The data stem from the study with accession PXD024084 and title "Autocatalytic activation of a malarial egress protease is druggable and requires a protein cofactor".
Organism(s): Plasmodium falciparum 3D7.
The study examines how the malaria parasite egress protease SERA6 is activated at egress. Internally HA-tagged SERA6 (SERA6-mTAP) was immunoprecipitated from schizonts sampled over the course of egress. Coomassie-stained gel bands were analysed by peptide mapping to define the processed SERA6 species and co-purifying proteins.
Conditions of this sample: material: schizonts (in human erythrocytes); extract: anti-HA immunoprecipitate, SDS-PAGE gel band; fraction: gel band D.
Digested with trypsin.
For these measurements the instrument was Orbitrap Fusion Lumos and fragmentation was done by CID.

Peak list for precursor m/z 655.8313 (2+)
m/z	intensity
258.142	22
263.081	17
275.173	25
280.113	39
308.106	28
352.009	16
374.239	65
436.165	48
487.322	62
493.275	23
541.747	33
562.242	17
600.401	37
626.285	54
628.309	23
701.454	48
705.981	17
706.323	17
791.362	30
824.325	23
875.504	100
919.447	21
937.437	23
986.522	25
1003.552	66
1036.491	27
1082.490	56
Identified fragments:
| m/z | ion |
|---|---|
| 275.173 | y2 |
| 374.239 | y3 |
| 487.322 | y4 |
| 600.401 | y5 |
| 701.454 | y6 |
| 875.504 | y7 |
| 1003.552 | y8 |
| 308.106 | b2 |
| 436.165 | b3 |
| 937.437 | b7 |
| 1036.491 | b8 |
| 258.142 | y2-NH3 |
| 986.522 | y8-NH3 |
| 493.275 | y8-H2O^2 |
| 280.113 | a2 |
What it could be:
  C[+57.0215]FQC[+71.0371]TLLVQK (90%)
Mods: carbamidomethylation on C1 and propionamide on C4; Formula: C57H95N15O16S2; Error: -3.2 ppm; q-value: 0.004; From protein: Serine-repeat antigen protein 6 (SERA6, Q9TY96); Protein's organism: Plasmodium falciparum; Precursor neutral mass: 1309.648 Da; Stretches of unproven order: C1-F2, Q9-K10